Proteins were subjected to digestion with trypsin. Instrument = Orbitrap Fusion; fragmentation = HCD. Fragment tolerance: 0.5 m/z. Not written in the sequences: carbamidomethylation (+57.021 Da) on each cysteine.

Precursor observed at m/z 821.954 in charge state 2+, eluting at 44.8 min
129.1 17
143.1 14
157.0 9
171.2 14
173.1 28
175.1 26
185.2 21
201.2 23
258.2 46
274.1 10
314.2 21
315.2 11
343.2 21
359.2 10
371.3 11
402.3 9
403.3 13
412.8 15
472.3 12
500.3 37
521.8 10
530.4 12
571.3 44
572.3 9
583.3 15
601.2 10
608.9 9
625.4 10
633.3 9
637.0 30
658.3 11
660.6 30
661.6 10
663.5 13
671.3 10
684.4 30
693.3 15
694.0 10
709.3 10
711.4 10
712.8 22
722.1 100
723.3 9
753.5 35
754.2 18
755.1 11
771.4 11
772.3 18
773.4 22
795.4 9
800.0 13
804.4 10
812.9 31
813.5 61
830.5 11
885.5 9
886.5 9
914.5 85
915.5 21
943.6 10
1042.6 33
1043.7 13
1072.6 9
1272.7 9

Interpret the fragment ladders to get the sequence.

A neutral mass of 1641.893 Da follows from the precursor at m/z 821.954 with charge 2+.

Reading from the C-terminal end, the y series starts at water plus a proton (19.018):
y1 175.1: +156.1 = R
y3 403.3: +228.2 = tentatively D + L/I, or E + V, or M + P, or N + N, order unknown
y4 500.3: +97.0 = P
y5 571.3: +71.0 = A
y6 684.4: +113.1 = L/I
y7 813.5: +129.1 = E
y8 914.5: +101.0 = T
y9 1042.6: +128.1 = K/Q
y11 1272.7: +230.1 = tentatively D + D, or E + T, or M + V, order unknown
Last y ion to whole peptide (MH+): 370.2 = a gap of unknown composition

In the b series, reading runs from the N-terminus and begins at a proton (1.007):
b2 201.2: +200.2 = tentatively A + E, or L/I + S, or T + V, order unknown
b3 258.2: +57.0 = G
b4 371.3: +113.1 = L/I
b5 472.3: +101.0 = T
b6 601.2: +128.9 = E
b8 830.5: +229.3 = tentatively D + N, or K/Q + T, order unknown
b10 1072.6: +242.1 = tentatively E + L/I, or K/Q + N, order unknown

That gives <gap 200.2>GLTE(K/Q)TELAP<gap 228.2>R; these steps do not settle the rest. L stands for leucine or isoleucine, which have the same mass.

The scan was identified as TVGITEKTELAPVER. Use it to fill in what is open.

The gap of 200.2 is TV, calculated 200.116.
The gap of 228.2 is VE, calculated 228.111.
Total: 1641.894 Da calculated, 1641.893 Da from the precursor.

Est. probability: 99%
Fragment ions: [(157.0, "y1-H2O+"), (173.1, "a2+"), (175.1, "y1+"), (201.2, "b2+"), (258.2, "b3+"), (343.2, "a4+"), (371.3, "b4+"), (403.3, "y3+"), (472.3, "b5+"), (500.3, "y4+"), (521.8, "y9++"), (571.3, "y5+"), (572.3, "y5+ iso1"), (583.3, "b6-H2O+"), (601.2, "b6+"), (637.0, "y11++"), (684.4, "y6+"), (711.4, "b7-H2O+"), (722.1, "y13++"), (771.4, "y14++"), (795.4, "y7-H2O+"), (812.9, "parent-H2O++"), (813.5, "y7+"), (830.5, "b8+"), (914.5, "y8+"), (915.5, "y8+ iso1"), (1042.6, "y9+"), (1043.7, "y9+ iso1"), (1072.6, "b10+"), (1272.7, "y11+")]